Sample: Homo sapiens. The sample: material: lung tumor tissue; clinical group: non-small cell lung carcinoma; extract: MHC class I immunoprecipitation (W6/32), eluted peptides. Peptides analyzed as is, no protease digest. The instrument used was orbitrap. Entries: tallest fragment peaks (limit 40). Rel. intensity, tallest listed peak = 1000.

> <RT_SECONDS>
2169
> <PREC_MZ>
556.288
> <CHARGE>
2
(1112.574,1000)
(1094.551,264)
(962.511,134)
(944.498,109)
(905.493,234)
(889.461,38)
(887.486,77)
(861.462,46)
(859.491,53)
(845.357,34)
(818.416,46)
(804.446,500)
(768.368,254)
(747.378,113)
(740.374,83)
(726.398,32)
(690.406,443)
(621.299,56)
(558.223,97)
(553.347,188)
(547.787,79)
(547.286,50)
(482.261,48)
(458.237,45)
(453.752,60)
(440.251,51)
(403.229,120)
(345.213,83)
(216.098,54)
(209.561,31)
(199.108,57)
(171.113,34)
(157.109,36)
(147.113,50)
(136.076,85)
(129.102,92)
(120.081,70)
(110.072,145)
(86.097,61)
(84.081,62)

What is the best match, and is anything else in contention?
RPSVLHNTGM (prob. 0.99)

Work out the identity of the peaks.
553.347  b5
690.406  b6
804.446  b7
905.493  b8
962.511  b9
887.486  b8-18
944.498  b9-18
547.286  parent-18^2
86.097  immonium L/I
110.072  immonium H